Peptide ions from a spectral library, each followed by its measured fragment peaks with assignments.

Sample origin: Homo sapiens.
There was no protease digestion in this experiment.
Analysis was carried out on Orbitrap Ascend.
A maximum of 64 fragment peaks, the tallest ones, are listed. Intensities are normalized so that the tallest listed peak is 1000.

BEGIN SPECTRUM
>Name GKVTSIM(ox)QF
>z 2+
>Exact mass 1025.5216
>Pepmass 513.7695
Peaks
(120.081, 449) "imm. F",(129.102, 203),(136.076, 197),(143.118, 118),(166.086, 222) "y1",(171.113, 77),(182.082, 38),(184.074, 46),(186.124, 157) "b2",(187.108, 68)
(217.083, 36),(229.155, 79),(231.114, 53),(244.093, 45),(253.119, 44),(267.182, 72) "b3-H2O",(276.102, 111),(276.134, 159) "y2-H2O",(277.119, 162) "y2-NH3",(285.193, 51) "b3"
(294.145, 69) "y2",(346.211, 44),(348.160, 38) "int SIM(ox)",(386.241, 105) "b4",(391.737, 66),(406.143, 132),(417.267, 42),(424.155, 73) "y3-NH3",(431.265, 55),(440.737, 47)
(441.180, 170) "y3",(447.787, 38),(448.759, 43),(449.249, 339),(456.791, 520),(457.763, 1000),(505.299, 45),(505.790, 151),(578.331, 53),(586.356, 199) "b6"
(593.293, 126),(654.409, 50),(669.395, 90) "b7-CH4SO",(673.405, 40),(681.405, 57),(682.407, 133),(691.415, 189),(693.427, 154),(733.393, 111) "b7",(748.433, 79)
(760.390, 49),(762.455, 61),(766.387, 96),(767.489, 45),(799.335, 96),(799.490, 287),(856.493, 723),(861.444, 103) "b8",(862.458, 62),(878.488, 103)
(880.370, 64),(880.466, 61),(927.530, 277),(945.506, 157)
END SPECTRUM
Match probability: 99%

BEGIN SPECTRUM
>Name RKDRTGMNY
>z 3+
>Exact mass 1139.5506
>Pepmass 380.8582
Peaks
(112.087, 12) "imm. R-NH3",(119.049, 77),(120.081, 19),(123.044, 44),(129.102, 47),(136.076, 658) "imm. Y",(147.044, 34),(157.109, 16),(165.055, 148),(178.987, 13)
(182.081, 135) "y1",(248.150, 13),(273.154, 15),(278.669, 20) "b4^2",(296.833, 18),(320.827, 27),(326.873, 27),(332.881, 16),(343.707, 14),(343.847, 17)
(347.883, 54),(365.209, 17),(365.852, 20),(375.568, 16),(376.710, 23),(379.226, 40),(400.230, 31) "b3",(404.250, 15),(405.724, 15),(407.267, 29)
(415.224, 18),(442.757, 31),(443.259, 135),(455.775, 37),(464.277, 41),(464.778, 50),(466.749, 20),(478.777, 26),(479.276, 69),(505.814, 29)
(514.819, 50),(561.251, 19),(562.147, 15),(648.438, 16),(697.374, 18) "b6-NH3",(714.402, 116) "b6",(769.445, 448),(797.437, 77),(814.524, 89),(817.446, 214) "a7"
(840.518, 37),(845.442, 215) "b7",(869.486, 95),(886.512, 574),(888.482, 144),(914.464, 88),(929.552, 42),(931.490, 245),(942.458, 180) "b8-NH3",(958.549, 84)
(959.470, 1000),(994.625, 119),(1023.306, 21),(1077.524, 112)
END SPECTRUM
Match probability: 99%

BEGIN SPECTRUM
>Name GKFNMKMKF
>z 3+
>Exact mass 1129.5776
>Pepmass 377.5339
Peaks
(120.081, 885) "imm. F",(129.102, 1000),(130.065, 68),(130.086, 21),(132.081, 25),(135.035, 25),(136.076, 34),(139.087, 31),(153.103, 17),(155.071, 16)
(159.092, 77),(166.086, 130) "y1",(169.098, 26) "b2-NH3",(169.134, 21),(170.061, 42),(177.103, 18),(186.124, 36) "b2",(212.140, 26),(217.137, 43),(230.151, 69)
(231.151, 16),(235.120, 16),(251.661, 27),(260.143, 41),(262.119, 49),(263.196, 19),(277.156, 27) "y2-NH3",(294.181, 73) "y2",(315.182, 45) "b3-H2O",(318.265, 32)
(336.107, 79),(339.267, 30),(341.141, 26),(342.211, 24),(342.713, 33),(359.112, 22),(359.149, 51),(363.753, 41),(395.230, 54),(421.237, 19)
(425.224, 30) "y3",(431.260, 55),(435.274, 57),(441.800, 25),(464.724, 23) "y7-NH3^2",(519.276, 20) "int MKMK",(553.318, 34) "y4",(599.320, 17),(620.318, 27),(638.330, 42)
(684.358, 23) "y5",(706.404, 42),(748.417, 22),(766.429, 26),(767.425, 52),(785.391, 16),(796.501, 34),(798.401, 88) "y6",(945.468, 56) "y7",(969.629, 45)
(981.552, 62),(997.617, 35),(1056.537, 64) "y8-NH3",(1112.600, 73)
END SPECTRUM
Match probability: 99%